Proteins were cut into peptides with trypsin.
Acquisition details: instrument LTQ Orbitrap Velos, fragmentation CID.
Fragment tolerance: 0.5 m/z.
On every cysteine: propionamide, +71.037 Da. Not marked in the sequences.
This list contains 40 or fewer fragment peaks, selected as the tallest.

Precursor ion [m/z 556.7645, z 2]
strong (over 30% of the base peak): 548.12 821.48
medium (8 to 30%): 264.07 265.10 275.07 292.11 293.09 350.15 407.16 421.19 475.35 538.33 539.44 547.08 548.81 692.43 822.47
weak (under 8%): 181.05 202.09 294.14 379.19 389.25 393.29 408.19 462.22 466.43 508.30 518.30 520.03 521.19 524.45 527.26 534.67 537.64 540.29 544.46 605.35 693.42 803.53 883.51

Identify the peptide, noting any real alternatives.
YQESSETIR - confident

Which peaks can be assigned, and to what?
a2: 264.07
b2-NH3: 275.07
b2: 292.11
y3: 389.25
a3: 393.29
b3: 421.19
y8²⁺: 475.35
b4: 508.30
y4: 518.30
parent-H2O²⁺: 548.12
y5: 605.35
y6: 692.43
y6 isotope: 693.42
y7-H2O: 803.53
y7: 821.48
y7 isotope: 822.47

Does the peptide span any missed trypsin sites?
None were missed.

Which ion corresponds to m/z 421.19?
At m/z 421.19: b3, corresponding to the first 3 residues (YQE), charge 1+.

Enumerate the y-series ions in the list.
y3, y4, y5, y6, y7 and y8.